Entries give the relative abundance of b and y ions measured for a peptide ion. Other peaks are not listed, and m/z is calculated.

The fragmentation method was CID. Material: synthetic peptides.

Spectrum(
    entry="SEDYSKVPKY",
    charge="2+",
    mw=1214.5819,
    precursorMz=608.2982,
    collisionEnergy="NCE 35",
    peaks={182.08: (2, "y1"), 217.08: (14, "b2"), 310.18: (8, "y2"), 332.11: (26, "b3"), 407.23: (69, "y3"), 442.75: (15, "y7 2+"), 453.71: (5, "b8 2+"), 495.17: (8, "b4"), 500.26: (47, "y8 2+"), 506.30: (17, "y4"), 517.76: (12, "b9 2+"), 564.78: (9, "y9 2+"), 582.20: (17, "b5"), 634.39: (10, "y5"), 710.30: (18, "b6"), 721.42: (29, "y6"), 809.37: (100, "b7"), 884.49: (16, "y7"), 906.42: (8, "b8"), 999.51: (24, "y8"), 1034.52: (3, "b9")}
)

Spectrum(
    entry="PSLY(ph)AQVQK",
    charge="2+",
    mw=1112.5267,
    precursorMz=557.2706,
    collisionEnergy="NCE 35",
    peaks={185.09: (15, "b2"), 275.17: (24, "y2"), 298.18: (7, "b3"), 374.24: (20, "y3"), 408.69: (4, "y6 2+"), 465.23: (34, "y7 2+"), 502.30: (23, "y4"), 508.74: (42, "y8 2+"), 541.21: (48, "b4"), 573.34: (46, "y5"), 612.24: (25, "b5"), 740.30: (46, "b6"), 816.37: (100, "y6"), 839.37: (49, "b7"), 929.45: (98, "y7"), 967.43: (54, "b8"), 1016.48: (79, "y8")}
)

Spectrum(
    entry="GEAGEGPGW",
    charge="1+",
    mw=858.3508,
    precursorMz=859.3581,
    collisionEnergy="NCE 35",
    peaks={258.11: (1, "b3"), 262.12: (6, "y2"), 315.13: (2, "b4"), 359.17: (71, "y3"), 416.19: (100, "y4"), 501.19: (9, "b6"), 545.24: (17, "y5"), 598.25: (6, "b7"), 602.26: (43, "y6"), 655.27: (53, "b8"), 673.29: (84, "y7")}
)

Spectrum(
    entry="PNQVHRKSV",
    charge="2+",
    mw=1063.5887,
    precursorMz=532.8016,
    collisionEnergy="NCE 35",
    peaks={205.12: (2, "y2"), 212.10: (16, "b2"), 333.21: (11, "y3"), 340.16: (30, "b3"), 366.70: (4, "b6 2+"), 427.25: (11, "y7 2+"), 430.75: (100, "b7 2+"), 439.23: (25, "b4"), 474.26: (36, "b8 2+"), 484.28: (49, "y8 2+"), 489.31: (53, "y4"), 576.29: (15, "b5"), 626.37: (59, "y5"), 725.44: (28, "y6"), 732.39: (17, "b6"), 853.50: (23, "y7"), 860.48: (2, "b7"), 967.54: (3, "y8")}
)

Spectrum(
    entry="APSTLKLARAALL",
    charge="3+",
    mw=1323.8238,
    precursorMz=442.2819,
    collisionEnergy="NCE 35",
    peaks={132.10: (4, "y1"), 169.10: (9, "b2"), 245.19: (4, "y2"), 356.22: (2, "b7 2+"), 357.18: (2, "b4"), 364.24: (5, "y7 2+"), 391.74: (2, "b8 2+"), 428.29: (9, "y8 2+"), 470.26: (5, "b5"), 484.83: (2, "y9 2+"), 505.31: (4, "b10 2+"), 535.36: (7, "y10 2+"), 540.83: (12, "b11 2+"), 543.36: (5, "y5"), 578.87: (70, "y11 2+"), 597.37: (86, "b12 2+"), 598.36: (100, "b6"), 614.40: (4, "y6"), 627.40: (32, "y12 2+"), 727.48: (4, "y7")}
)

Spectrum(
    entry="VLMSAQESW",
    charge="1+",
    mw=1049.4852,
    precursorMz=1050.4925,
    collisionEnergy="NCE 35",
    peaks={421.17: (2, "y3"), 431.23: (3, "b4"), 502.27: (11, "b5"), 549.23: (26, "y4"), 620.27: (11, "y5"), 630.33: (35, "b6"), 707.30: (21, "y6"), 759.37: (100, "b7"), 838.34: (39, "y7"), 846.40: (97, "b8"), 951.42: (2, "y8")}
)

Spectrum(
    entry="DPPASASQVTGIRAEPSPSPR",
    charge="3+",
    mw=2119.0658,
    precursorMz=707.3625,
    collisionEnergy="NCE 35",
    peaks={213.09: (2, "b2"), 310.14: (3, "b3"), 381.18: (5, "b4"), 468.21: (2, "b5"), 498.76: (5, "y9 2+"), 539.25: (3, "b6"), 583.82: (7, "y11 2+"), 626.28: (2, "b7"), 634.34: (7, "y12 2+"), 640.34: (6, "y6"), 683.88: (6, "y13 2+"), 740.87: (2, "b15 2+"), 747.90: (4, "y14 2+"), 754.34: (1, "b8"), 791.42: (10, "y15 2+"), 826.94: (15, "y16 2+"), 853.41: (2, "b9"), 870.46: (25, "y17 2+"), 905.97: (15, "y18 2+"), 954.45: (100, "b10"), 1124.56: (2, "b12")}
)

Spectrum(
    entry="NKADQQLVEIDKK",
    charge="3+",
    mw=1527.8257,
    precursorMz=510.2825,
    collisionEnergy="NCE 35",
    peaks={147.11: (3, "y1"), 215.11: (1, "b4 2+"), 243.15: (3, "b2"), 252.16: (3, "y4 2+"), 275.21: (76, "y2"), 279.14: (9, "b5 2+"), 314.18: (11, "b3"), 316.68: (5, "y5 2+"), 343.17: (15, "b6 2+"), 366.22: (21, "y6 2+"), 390.23: (10, "y3"), 399.71: (24, "b7 2+"), 422.76: (11, "y7 2+"), 429.21: (14, "b4"), 449.24: (8, "b8 2+"), 486.79: (5, "y8 2+"), 503.32: (20, "y4"), 513.76: (6, "b9 2+"), 550.82: (8, "y9 2+"), 557.27: (12, "b5"), 570.31: (15, "b10 2+"), 608.33: (28, "y10 2+"), 627.82: (55, "b11 2+"), 632.36: (100, "y5"), 643.85: (23, "y11 2+"), 685.33: (54, "b6"), 691.87: (4, "b12 2+"), 707.90: (62, "y12 2+"), 731.43: (77, "y6"), 798.41: (40, "b7"), 844.51: (13, "y7"), 897.48: (21, "b8"), 1026.52: (6, "b9"), 1139.61: (1, "b10"), 1254.63: (1, "b11")}
)

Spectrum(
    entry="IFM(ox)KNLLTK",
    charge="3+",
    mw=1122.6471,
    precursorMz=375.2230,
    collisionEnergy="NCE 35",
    peaks={147.11: (5, "y1"), 237.67: (2, "y4 2+"), 248.16: (7, "y2"), 261.16: (16, "b2"), 268.65: (1, "b4 2+"), 294.69: (1, "y5 2+"), 325.67: (2, "b5 2+"), 358.74: (10, "y6 2+"), 361.24: (21, "y3"), 382.21: (3, "b6 2+"), 408.20: (2, "b3"), 432.25: (100, "y7 2+"), 438.75: (2, "b7 2+"), 474.33: (13, "y4"), 489.28: (3, "b8 2+"), 505.79: (98, "y8 2+"), 536.29: (3, "b4"), 588.37: (3, "y5"), 650.33: (2, "b5"), 716.47: (2, "y6"), 763.42: (2, "b6")}
)

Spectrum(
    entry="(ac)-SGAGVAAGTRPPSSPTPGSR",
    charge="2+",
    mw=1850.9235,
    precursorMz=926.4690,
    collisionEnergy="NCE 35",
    peaks={315.13: (17, "b4"), 414.20: (16, "b5"), 416.23: (12, "y4"), 485.24: (10, "b6"), 491.75: (3, "y10 2+"), 556.27: (4, "b7"), 569.80: (6, "y11 2+"), 613.29: (3, "b8"), 614.33: (12, "y6"), 620.33: (3, "y12 2+"), 648.84: (5, "y13 2+"), 684.35: (8, "y14 2+"), 701.36: (8, "y7"), 714.34: (2, "b9"), 719.87: (4, "y15 2+"), 769.41: (3, "y16 2+"), 788.39: (4, "y8"), 797.92: (6, "y17 2+"), 833.44: (3, "y18 2+"), 861.95: (6, "y19 2+"), 870.44: (58, "b10"), 885.44: (7, "y9"), 982.50: (100, "y10"), 1151.58: (6, "b13"), 1238.61: (11, "b14"), 1239.64: (4, "y12"), 1436.71: (18, "b16"), 1438.74: (1, "y15"), 1590.79: (1, "b18"), 1677.82: (7, "b19")}
)